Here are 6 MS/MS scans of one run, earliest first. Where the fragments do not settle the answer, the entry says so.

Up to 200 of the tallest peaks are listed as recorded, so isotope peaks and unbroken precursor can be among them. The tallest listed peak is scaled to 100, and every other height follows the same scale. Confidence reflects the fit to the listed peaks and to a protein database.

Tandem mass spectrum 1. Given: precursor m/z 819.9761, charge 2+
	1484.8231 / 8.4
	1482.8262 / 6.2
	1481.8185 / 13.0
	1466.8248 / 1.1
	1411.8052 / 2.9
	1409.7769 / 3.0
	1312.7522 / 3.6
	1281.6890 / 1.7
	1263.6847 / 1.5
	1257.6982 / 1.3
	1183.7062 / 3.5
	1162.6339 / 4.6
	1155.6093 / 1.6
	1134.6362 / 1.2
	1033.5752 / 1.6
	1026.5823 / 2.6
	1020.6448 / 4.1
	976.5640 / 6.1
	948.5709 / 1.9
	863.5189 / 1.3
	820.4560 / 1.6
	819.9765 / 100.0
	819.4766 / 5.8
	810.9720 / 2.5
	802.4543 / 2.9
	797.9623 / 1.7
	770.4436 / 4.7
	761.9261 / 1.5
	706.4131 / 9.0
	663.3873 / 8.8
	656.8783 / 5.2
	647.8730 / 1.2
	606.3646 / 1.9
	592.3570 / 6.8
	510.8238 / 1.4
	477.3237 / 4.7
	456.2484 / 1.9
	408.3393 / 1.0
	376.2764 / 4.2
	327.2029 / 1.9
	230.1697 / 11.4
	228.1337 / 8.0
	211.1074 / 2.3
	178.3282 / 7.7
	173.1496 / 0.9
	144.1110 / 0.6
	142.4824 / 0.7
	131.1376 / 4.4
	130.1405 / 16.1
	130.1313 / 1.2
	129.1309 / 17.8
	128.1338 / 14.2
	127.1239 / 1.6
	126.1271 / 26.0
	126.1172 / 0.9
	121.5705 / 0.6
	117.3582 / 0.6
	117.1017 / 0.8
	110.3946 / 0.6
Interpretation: VQVEYK(+229.16)GETK(+229.16) (99%)
Interpreted peaks:
* 126.1172 = reporter
* 126.1271 = reporter
* 127.1239 = reporter
* 128.1338 = reporter
* 129.1309 = reporter
* 130.1313 = reporter
* 130.1405 = reporter
* 131.1376 = reporter
* 211.1074 = b2-NH3+
* 228.1337 = b2+
* 230.1697 = tag ion
* 327.2029 = b3+
* 376.2764 = y1+
* 456.2484 = b4+
* 477.3237 = y2+
* 510.8238 = y5++
* 592.3570 = y6++
* 606.3646 = y3+
* 647.8730 = y7-H2O++
* 656.8783 = y7++
* 663.3873 = y4+
* 706.4131 = y8++
* 761.9261 = y9-NH3++
* 770.4436 = y9++
* 810.9720 = p-H2O++
* 819.9765 = p++
* 948.5709 = a6+
* 976.5640 = b6+
* 1020.6448 = y5+
* 1134.6362 = a8+
* 1162.6339 = b8+
* 1183.7062 = y6+
* 1263.6847 = b9+
* 1312.7522 = y7+
* 1411.8052 = y8+

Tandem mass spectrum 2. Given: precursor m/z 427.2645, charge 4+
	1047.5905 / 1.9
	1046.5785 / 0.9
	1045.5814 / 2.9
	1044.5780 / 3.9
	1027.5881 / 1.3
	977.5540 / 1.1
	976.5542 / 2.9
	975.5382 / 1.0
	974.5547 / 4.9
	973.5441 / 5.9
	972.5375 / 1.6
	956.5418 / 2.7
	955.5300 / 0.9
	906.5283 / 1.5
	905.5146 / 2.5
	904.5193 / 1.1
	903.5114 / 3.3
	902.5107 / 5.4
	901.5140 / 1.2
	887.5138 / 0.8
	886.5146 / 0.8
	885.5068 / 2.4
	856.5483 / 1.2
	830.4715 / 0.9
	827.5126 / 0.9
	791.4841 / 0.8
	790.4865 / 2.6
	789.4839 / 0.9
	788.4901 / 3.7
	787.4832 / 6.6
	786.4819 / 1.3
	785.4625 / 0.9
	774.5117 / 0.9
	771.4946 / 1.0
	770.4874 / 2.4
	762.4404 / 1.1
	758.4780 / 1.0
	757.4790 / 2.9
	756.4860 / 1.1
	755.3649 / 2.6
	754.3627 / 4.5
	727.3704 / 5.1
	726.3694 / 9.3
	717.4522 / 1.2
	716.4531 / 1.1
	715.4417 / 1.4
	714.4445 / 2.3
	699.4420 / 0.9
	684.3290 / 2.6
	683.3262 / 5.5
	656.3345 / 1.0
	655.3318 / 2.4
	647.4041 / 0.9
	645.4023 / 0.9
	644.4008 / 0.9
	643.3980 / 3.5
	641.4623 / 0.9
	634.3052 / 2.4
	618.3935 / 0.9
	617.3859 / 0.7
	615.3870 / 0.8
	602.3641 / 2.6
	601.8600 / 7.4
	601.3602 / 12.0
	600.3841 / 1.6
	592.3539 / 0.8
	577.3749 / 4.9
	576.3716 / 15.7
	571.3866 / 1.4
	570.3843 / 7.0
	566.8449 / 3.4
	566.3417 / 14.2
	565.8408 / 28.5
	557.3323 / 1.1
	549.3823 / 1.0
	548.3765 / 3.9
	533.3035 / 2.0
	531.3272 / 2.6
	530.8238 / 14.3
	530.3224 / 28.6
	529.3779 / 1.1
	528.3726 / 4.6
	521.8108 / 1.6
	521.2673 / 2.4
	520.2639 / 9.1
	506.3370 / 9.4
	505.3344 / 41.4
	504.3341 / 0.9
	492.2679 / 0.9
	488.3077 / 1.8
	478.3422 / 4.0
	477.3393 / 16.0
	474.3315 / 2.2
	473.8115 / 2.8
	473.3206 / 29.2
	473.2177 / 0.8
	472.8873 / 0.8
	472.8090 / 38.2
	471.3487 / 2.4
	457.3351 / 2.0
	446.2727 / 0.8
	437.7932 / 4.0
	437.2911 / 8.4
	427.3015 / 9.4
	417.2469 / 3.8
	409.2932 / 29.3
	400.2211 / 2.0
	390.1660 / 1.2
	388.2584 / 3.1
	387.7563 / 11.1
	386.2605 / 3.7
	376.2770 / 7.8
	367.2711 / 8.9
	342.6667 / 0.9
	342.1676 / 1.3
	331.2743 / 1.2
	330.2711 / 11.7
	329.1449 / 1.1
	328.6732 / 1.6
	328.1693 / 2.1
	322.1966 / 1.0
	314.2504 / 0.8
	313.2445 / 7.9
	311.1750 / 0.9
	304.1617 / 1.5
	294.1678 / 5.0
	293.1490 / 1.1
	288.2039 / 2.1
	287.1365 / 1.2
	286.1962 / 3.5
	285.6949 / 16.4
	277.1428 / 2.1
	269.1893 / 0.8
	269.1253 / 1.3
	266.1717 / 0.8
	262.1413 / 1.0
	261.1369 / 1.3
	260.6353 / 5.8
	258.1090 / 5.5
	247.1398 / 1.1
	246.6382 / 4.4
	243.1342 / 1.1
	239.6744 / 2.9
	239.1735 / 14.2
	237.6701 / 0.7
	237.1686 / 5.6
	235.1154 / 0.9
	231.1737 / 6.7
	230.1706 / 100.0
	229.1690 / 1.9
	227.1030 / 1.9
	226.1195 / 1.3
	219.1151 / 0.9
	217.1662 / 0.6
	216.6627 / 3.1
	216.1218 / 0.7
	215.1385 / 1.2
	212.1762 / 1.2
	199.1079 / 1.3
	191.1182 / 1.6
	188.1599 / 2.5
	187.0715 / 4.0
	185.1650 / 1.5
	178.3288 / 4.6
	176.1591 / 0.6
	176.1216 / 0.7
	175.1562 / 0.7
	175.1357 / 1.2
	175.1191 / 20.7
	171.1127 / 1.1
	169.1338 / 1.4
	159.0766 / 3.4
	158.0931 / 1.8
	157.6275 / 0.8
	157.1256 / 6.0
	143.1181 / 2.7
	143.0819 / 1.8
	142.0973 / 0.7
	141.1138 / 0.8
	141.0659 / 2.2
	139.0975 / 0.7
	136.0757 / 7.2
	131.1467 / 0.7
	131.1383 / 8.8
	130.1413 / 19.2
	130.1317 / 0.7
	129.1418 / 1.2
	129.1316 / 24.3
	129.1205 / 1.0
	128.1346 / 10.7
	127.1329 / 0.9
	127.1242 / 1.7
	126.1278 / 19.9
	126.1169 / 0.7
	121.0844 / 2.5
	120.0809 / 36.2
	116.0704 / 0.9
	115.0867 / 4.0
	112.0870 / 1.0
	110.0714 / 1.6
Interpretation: K(+229.16)FAADAVK(+229.16)LER (99%)
Interpreted peaks:
* 112.0870 = immonium R-NH3
* 115.0867 = internal-AA-CO
* 120.0809 = immonium F
* 121.0844 = immonium F 13C
* 126.1169 = reporter
* 126.1278 = reporter
* 127.1242 = reporter
* 127.1329 = reporter
* 128.1346 = reporter
* 129.1316 = reporter
* 129.1418 = reporter
* 130.1317 = reporter
* 130.1413 = reporter
* 131.1383 = reporter
* 131.1467 = reporter
* 143.0819 = internal-AA
* 143.1181 = internal-AV-CO
* 158.0931 = y1-NH3+
* 159.0766 = internal-AD-CO
* 171.1127 = internal-AV
* 175.1191 = y1+
* 176.1216 = y1+ 13C
* 187.0715 = internal-AD
* 191.1182 = internal-FA-CO
* 215.1385 = internal-LE-CO
* 219.1151 = internal-FA
* 230.1706 = tag ion
* 231.1737 = tag ion 13C
* 243.1342 = internal-LE
* 258.1090 = internal-AAD
* 287.1365 = y2-NH3+
* 304.1617 = y2+
* 329.1449 = internal-AADA
* 330.2711 = a1+
* 331.2743 = a1+ 13C
* 387.7563 = y4++
* 388.2584 = y4++ 13C
* 400.2211 = y3-NH3+
* 417.2469 = y3+
* 437.2911 = y5++
* 437.7932 = y5++ 13C
* 457.3351 = internal-VK(+229.16)
* 471.3487 = internal-K(+229.16)L
* 472.8090 = y6++
* 477.3393 = a2+
* 478.3422 = a2+ 13C
* 488.3077 = b2-NH3+
* 505.3344 = b2+
* 506.3370 = b2+ 13C
* 521.8108 = y7-NH3++
* 528.3726 = internal-AVK(+229.16)
* 529.3779 = internal-AVK(+229.16) 13C
* 530.3224 = y7++
* 530.8238 = y7++ 13C
* 531.3272 = y7++ 13C2
* 548.3765 = a3+
* 549.3823 = a3+ 13C
* 557.3323 = y8-NH3++
* 565.8408 = y8++
* 566.3417 = y8++ 13C
* 566.8449 = y8++ 13C2
* 576.3716 = b3+
* 577.3749 = b3+ 13C
* 592.3539 = y9-H2O++
* 601.3602 = y9++
* 601.8600 = y9++ 13C
* 602.3641 = y9++ 13C2
* 643.3980 = internal-DAVK(+229.16)
* 644.4008 = internal-DAVK(+229.16) 13C
* 645.4023 = b8++
* 647.4041 = b4+
* 757.4790 = y4-NH3+
* 758.4780 = y4-NH3+ 13C
* 762.4404 = b5+
* 774.5117 = y4+
* 856.5483 = y5-NH3+

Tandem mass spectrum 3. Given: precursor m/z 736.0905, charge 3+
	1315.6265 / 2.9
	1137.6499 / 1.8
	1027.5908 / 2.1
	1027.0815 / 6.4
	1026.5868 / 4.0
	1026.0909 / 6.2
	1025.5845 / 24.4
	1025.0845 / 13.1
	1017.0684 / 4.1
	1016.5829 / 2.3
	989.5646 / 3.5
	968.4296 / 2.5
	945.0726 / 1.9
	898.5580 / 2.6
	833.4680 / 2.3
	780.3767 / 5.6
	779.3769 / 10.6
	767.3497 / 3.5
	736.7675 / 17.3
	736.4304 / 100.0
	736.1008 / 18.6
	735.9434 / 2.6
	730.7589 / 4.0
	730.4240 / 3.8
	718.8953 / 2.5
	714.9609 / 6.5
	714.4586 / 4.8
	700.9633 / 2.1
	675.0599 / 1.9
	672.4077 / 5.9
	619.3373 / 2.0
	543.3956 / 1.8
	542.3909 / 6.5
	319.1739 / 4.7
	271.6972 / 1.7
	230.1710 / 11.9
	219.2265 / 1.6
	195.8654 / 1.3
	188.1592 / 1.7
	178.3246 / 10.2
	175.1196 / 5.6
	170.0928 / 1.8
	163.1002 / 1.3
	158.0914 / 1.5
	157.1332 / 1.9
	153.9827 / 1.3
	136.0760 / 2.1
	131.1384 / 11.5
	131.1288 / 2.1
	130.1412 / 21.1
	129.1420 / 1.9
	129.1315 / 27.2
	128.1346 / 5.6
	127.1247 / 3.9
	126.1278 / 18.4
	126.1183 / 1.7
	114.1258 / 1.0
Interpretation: AIK(+229.16)VEQATK(+229.16)PSFESGR (90%)
Interpreted peaks:
* 126.1183 = reporter
* 126.1278 = reporter
* 127.1247 = reporter
* 128.1346 = reporter
* 129.1315 = reporter
* 129.1420 = reporter
* 130.1412 = reporter
* 131.1384 = reporter
* 157.1332 = a2+
* 158.0914 = y1-NH3+
* 175.1196 = y1+
* 230.1710 = tag ion
* 271.6972 = b3++
* 319.1739 = y3+
* 542.3909 = b3+
* 543.3956 = b3+ 13C
* 619.3373 = y9++
* 714.4586 = b9++
* 714.9609 = b9++ 13C
* 718.8953 = y11++
* 730.4240 = p-NH3+++
* 730.7589 = p-NH3+++ 13C
* 779.3769 = y7+
* 780.3767 = y7+ 13C
* 898.5580 = b6+
* 1016.5829 = b15++

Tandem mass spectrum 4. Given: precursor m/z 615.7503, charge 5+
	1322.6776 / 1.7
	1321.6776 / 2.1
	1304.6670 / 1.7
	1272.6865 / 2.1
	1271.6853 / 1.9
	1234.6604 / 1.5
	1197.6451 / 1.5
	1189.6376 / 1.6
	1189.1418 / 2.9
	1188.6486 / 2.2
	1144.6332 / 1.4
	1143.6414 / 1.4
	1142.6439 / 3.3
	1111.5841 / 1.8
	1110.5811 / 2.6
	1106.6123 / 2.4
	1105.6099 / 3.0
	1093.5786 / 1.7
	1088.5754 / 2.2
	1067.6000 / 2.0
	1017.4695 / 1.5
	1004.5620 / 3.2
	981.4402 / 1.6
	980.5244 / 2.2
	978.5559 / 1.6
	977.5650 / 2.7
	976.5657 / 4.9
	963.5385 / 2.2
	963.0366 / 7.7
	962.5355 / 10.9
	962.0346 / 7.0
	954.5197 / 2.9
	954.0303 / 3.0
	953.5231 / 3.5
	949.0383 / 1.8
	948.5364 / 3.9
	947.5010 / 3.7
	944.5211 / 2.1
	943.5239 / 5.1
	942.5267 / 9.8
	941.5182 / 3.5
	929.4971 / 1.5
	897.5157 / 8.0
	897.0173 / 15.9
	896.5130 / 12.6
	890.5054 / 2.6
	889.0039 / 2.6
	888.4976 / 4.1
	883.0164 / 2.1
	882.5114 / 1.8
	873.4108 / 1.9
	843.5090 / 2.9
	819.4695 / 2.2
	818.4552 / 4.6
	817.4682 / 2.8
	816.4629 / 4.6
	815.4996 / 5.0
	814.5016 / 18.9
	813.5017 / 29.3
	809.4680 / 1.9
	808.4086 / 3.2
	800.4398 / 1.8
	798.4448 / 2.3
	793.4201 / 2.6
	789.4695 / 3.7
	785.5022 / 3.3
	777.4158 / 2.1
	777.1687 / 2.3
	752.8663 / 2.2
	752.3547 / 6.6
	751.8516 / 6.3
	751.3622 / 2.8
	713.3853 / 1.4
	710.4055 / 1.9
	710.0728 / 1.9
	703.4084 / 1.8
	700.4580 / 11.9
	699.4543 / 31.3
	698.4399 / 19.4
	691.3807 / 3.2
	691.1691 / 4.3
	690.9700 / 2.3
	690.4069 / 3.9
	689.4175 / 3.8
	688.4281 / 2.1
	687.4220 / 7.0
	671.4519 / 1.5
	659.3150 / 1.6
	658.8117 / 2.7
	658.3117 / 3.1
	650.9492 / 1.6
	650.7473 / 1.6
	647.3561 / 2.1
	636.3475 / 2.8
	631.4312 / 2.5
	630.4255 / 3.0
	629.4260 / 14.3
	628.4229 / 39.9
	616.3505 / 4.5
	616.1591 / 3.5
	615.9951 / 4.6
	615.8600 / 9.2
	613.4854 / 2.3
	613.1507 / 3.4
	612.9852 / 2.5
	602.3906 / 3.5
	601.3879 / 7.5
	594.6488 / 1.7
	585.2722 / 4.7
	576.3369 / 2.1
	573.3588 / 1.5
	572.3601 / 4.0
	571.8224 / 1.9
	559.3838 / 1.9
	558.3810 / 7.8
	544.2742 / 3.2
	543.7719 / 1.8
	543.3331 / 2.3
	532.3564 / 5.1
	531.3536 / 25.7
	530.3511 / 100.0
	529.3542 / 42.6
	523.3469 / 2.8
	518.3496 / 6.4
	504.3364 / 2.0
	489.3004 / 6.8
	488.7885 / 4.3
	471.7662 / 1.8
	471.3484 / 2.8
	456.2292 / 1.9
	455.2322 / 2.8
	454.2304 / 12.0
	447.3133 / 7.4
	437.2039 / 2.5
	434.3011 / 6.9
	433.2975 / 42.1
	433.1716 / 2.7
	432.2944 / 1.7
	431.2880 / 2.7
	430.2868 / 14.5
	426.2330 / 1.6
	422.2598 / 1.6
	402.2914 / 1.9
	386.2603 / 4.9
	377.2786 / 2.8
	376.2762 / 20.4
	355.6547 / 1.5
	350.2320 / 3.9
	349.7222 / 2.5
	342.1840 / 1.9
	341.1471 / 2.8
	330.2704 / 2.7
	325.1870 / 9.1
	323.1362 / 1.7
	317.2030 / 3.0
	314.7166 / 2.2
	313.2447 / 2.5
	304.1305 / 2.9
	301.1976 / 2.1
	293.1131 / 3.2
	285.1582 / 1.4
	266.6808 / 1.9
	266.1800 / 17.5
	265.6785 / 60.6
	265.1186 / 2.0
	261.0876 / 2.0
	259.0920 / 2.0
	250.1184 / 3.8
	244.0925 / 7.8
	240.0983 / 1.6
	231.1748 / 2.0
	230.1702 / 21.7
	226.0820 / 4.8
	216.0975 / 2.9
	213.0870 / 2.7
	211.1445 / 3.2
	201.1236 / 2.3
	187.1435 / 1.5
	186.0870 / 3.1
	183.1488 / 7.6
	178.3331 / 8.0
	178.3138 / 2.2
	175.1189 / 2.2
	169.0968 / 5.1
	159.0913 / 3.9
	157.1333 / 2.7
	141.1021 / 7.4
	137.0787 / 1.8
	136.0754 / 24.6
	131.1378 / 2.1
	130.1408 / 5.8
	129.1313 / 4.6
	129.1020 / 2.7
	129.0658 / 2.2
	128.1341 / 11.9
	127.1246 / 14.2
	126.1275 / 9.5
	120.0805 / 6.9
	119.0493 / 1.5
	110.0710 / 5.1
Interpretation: (+229.16)-SIVVANYEESIK(+229.16)MPINEPAPGK(+229.16) at M+1 (99%)
Interpreted peaks:
* 126.1275 = reporter
* 127.1246 = reporter
* 128.1341 = reporter
* 129.1313 = reporter
* 130.1408 = reporter
* 131.1378 = reporter
* 136.0754 = immonium Y
* 137.0787 = immonium Y 13C
* 141.1021 = internal-PA-CO
* 169.0968 = internal-PA
* 183.1488 = internal-PI-CO
* 186.0870 = internal-AN
* 201.1236 = internal-SI
* 211.1445 = internal-PI
* 216.0975 = internal-NE-CO
* 226.0820 = internal-NE-H2O
* 230.1702 = tag ion
* 231.1748 = tag ion 13C
* 244.0925 = internal-NE
* 259.0920 = internal-EE
* 265.1186 = internal-YE-CO
* 265.6785 = y3++
* 266.1800 = y3++ 13C
* 266.6808 = y3++ 13C2
* 285.1582 = internal-VAN
* 293.1131 = internal-YE
* 301.1976 = y4++
* 317.2030 = b1+
* 323.1362 = internal-NEP-H2O
* 325.1870 = internal-PIN
* 341.1471 = internal-NEP
* 342.1840 = internal-MPI
* 349.7222 = y5++
* 376.2762 = y1+
* 377.2786 = y1+ 13C
* 402.2914 = a2+
* 430.2868 = b2+
* 431.2880 = b2+ 13C
* 432.2944 = b2+ 13C2
* 433.2975 = y2+
* 434.3011 = y2+ 13C
* 454.2304 = internal-PINE
* 455.2322 = internal-PINE 13C
* 456.2292 = internal-MPIN
* 471.3484 = internal-IK(+229.16)
* 529.3542 = b3+
* 530.3511 = y3+
* 531.3536 = y3+ 13C
* 532.3564 = y3+ 13C2
* 558.3810 = internal-SIK(+229.16)
* 559.3838 = internal-SIK(+229.16) 13C
* 576.3369 = y9++
* 601.3879 = y4+
* 602.3906 = internal-IK(+229.16)M
* 628.4229 = b4+
* 629.4260 = b4+ 13C
* 630.4255 = b4+ 13C2
* 631.4312 = b4+ 13C3
* 687.4220 = internal-ESIK(+229.16)
* 688.4281 = internal-ESIK(+229.16) 13C
* 689.4175 = internal-SIK(+229.16)M
* 698.4399 = y5+
* 699.4543 = b5+
* 700.4580 = b5+ 13C
* 809.4680 = y6-H2O+
* 813.5017 = b6+
* 814.5016 = b6+ 13C
* 815.4996 = b6+ 13C2
* 896.5130 = b12++
* 897.0173 = b12++ 13C
* 897.5157 = b12++ 13C2
* 941.5182 = y7+
* 942.5267 = y7+ 13C
* 943.5239 = y7+ 13C2
* 944.5211 = y7+ 13C3
* 953.5231 = b13-NH3++
* 954.0303 = b13-NH3++ 13C
* 962.0346 = b13++
* 962.5355 = b13++ 13C
* 963.0366 = b13++ 13C2
* 963.5385 = b13++ 13C3
* 976.5657 = b7+
* 977.5650 = b7+ 13C
* 1088.5754 = b8-NH3+
* 1105.6099 = b8+
* 1106.6123 = b8+ 13C
* 1188.6486 = b17++
* 1189.1418 = b17++ 13C
* 1189.6376 = b17++ 13C2
* 1234.6604 = b9+
* 1272.6865 = b19++
* 1304.6670 = b10-NH3+
* 1321.6776 = b10+
* 1322.6776 = b10+ 13C

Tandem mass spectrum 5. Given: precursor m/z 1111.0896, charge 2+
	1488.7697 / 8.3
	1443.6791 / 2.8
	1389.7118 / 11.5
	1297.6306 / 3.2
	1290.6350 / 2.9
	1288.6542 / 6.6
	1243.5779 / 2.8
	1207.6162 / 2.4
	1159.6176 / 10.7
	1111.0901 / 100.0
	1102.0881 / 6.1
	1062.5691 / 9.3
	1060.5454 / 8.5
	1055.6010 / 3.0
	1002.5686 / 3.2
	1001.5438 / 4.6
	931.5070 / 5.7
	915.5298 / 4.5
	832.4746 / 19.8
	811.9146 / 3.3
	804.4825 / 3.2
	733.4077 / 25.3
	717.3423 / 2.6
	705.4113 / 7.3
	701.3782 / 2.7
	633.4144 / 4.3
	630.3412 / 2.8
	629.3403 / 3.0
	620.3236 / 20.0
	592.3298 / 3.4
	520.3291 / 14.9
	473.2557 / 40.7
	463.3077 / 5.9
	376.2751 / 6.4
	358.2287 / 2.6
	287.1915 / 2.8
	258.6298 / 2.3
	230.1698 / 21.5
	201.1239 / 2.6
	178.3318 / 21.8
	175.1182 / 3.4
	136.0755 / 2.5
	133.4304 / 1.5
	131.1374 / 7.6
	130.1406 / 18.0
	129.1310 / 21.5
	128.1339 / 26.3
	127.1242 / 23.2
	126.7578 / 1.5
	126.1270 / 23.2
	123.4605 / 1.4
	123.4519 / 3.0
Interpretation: (+229.16)-GADFLVTEVEN(-17.03)GGSLGSK(+229.16) (70%); else anything else (30%)
Interpreted peaks:
* 126.1270 = reporter
* 127.1242 = reporter
* 128.1339 = reporter
* 129.1310 = reporter
* 130.1406 = reporter
* 131.1374 = reporter
* 201.1239 = internal-VT
* 230.1698 = tag ion
* 287.1915 = b1+
* 358.2287 = b2+
* 376.2751 = y1+
* 463.3077 = y2+
* 473.2557 = b3+
* 520.3291 = y3+
* 592.3298 = a4+
* 620.3236 = b4+
* 633.4144 = y4+
* 705.4113 = a5+
* 733.4077 = b5+
* 804.4825 = a6+
* 832.4746 = b6+
* 931.5070 = y8+
* 1060.5454 = y9+
* 1062.5691 = b8+
* 1102.0881 = p-H2O++
* 1111.0901 = p++
* 1159.6176 = y10+
* 1288.6542 = y11+
* 1389.7118 = y12+
* 1488.7697 = y13+

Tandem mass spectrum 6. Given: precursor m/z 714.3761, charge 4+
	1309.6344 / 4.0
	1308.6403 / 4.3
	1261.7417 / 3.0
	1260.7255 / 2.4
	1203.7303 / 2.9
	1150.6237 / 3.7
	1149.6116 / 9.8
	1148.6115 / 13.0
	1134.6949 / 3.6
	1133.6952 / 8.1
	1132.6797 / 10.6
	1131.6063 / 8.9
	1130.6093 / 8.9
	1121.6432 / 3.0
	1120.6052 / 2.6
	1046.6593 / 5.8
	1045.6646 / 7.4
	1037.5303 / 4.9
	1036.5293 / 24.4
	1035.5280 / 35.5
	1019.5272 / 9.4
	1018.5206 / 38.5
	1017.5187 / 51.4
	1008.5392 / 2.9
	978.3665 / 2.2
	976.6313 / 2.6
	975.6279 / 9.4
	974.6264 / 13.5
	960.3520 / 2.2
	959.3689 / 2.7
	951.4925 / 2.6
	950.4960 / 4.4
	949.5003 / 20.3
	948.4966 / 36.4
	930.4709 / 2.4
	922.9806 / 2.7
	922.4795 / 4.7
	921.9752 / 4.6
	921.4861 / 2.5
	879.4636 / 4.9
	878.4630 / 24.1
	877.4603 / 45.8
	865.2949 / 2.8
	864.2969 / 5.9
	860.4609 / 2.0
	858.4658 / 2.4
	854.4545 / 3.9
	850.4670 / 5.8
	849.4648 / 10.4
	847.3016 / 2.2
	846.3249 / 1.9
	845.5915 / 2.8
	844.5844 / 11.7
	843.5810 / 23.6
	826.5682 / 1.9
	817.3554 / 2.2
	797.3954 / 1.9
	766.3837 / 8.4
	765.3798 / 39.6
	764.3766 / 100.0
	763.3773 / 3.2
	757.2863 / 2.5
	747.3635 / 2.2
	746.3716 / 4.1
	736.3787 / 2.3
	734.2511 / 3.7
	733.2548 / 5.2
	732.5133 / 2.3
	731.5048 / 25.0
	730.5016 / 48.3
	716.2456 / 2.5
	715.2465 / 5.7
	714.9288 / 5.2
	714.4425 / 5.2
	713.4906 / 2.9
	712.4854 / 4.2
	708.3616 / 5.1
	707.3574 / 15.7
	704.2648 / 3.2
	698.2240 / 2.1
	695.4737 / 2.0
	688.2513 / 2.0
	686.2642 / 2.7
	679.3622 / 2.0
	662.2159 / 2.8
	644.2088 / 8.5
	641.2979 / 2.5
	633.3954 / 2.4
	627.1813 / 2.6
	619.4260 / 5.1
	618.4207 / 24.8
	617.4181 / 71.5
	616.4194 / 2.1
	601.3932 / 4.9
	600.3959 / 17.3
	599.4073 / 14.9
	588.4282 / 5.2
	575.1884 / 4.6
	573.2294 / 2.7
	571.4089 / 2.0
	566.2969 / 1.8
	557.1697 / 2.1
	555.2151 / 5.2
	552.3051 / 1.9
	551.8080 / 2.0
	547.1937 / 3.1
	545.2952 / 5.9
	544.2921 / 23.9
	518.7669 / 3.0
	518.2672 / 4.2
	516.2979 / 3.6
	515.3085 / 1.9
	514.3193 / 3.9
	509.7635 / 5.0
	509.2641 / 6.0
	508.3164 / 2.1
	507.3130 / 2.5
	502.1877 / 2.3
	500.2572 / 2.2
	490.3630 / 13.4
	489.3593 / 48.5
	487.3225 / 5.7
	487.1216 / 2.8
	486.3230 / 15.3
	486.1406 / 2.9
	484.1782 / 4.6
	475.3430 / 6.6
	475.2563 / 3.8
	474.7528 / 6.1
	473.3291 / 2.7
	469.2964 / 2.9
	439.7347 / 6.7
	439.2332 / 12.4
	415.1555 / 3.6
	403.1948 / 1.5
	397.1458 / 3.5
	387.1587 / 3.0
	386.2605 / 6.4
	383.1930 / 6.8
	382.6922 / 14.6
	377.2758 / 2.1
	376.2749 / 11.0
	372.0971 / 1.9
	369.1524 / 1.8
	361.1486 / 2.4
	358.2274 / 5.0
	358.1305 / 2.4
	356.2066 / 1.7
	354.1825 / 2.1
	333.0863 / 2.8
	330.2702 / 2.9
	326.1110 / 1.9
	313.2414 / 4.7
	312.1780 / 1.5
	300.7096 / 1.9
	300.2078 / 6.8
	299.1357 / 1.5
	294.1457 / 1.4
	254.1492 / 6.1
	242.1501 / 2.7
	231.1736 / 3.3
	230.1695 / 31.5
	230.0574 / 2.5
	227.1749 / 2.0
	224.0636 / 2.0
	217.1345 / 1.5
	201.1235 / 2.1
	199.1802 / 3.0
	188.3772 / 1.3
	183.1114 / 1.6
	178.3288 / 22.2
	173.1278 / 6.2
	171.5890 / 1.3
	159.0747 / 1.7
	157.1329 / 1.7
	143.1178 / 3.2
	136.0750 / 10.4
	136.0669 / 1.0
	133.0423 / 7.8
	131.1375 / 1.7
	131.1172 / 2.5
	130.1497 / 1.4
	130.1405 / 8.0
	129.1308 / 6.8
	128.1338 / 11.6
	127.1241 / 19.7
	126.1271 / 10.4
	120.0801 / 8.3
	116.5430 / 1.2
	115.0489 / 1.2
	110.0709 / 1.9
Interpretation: (+229.16)-QGEYGLASIC(+57.02)N(+0.98)GGGGASAMLIQK(+229.16)L (90%)
Interpreted peaks:
* 115.0489 = internal-GG
* 126.1271 = reporter
* 127.1241 = reporter
* 128.1338 = reporter
* 129.1308 = reporter
* 130.1405 = reporter
* 131.1375 = reporter
* 133.0423 = immonium C(cam)
* 136.0750 = immonium Y
* 159.0747 = internal-AS
* 173.1278 = internal-SI-CO
* 183.1114 = internal-SI-H2O
* 199.1802 = internal-LI-CO
* 201.1235 = internal-SI
* 227.1749 = internal-LI
* 230.1695 = tag ion
* 231.1736 = tag ion 13C
* 242.1501 = internal-IQ
* 333.0863 = internal-C(+57.02)N(+0.98)G
* 358.2274 = b1+
* 486.3230 = internal-QK(+229.16)
* 487.3225 = internal-QK(+229.16) 13C
* 489.3593 = y2+
* 490.3630 = y2+ 13C
* 516.2979 = a3+
* 544.2921 = b3+
* 545.2952 = b3+ 13C
* 599.4073 = y3-H2O+
* 600.3959 = y3-NH3+
* 617.4181 = y3+
* 618.4207 = y3+ 13C
* 619.4260 = y3+ 13C2
* 679.3622 = a4+
* 707.3574 = b4+
* 708.3616 = b4+ 13C
* 730.5016 = y4+
* 731.5048 = y4+ 13C
* 732.5133 = y4+ 13C2
* 736.3787 = a5+
* 746.3716 = b5-H2O+
* 764.3766 = b5+
* 765.3798 = b5+ 13C
* 766.3837 = b5+ 13C2
* 843.5810 = y5+
* 844.5844 = y5+ 13C
* 845.5915 = y5+ 13C2
* 849.4648 = a6+
* 850.4670 = a6+ 13C
* 877.4603 = b6+
* 878.4630 = b6+ 13C
* 879.4636 = b6+ 13C2
* 948.4966 = b7+
* 949.5003 = b7+ 13C
* 950.4960 = b7+ 13C2
* 951.4925 = b7+ 13C3
* 974.6264 = y6+
* 975.6279 = y6+ 13C
* 976.6313 = y6+ 13C2
* 1017.5187 = b8-H2O+
* 1018.5206 = b8-H2O+ 13C
* 1019.5272 = b8-H2O+ 13C2
* 1035.5280 = b8+
* 1036.5293 = b8+ 13C
* 1037.5303 = b8+ 13C2
* 1045.6646 = y7+
* 1046.6593 = y7+ 13C
* 1130.6093 = b9-H2O+
* 1131.6063 = b9-H2O+ 13C
* 1148.6115 = b9+
* 1149.6116 = b9+ 13C
* 1150.6237 = b9+ 13C2
* 1203.7303 = y9+
* 1308.6403 = b10+
* 1309.6344 = b10+ 13C

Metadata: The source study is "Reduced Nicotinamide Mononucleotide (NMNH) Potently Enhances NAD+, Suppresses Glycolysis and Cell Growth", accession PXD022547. Biological source: Homo sapiens. Proteins were digested with trypsin. Instrument = Orbitrap Fusion Lumos; fragmentation = HCD.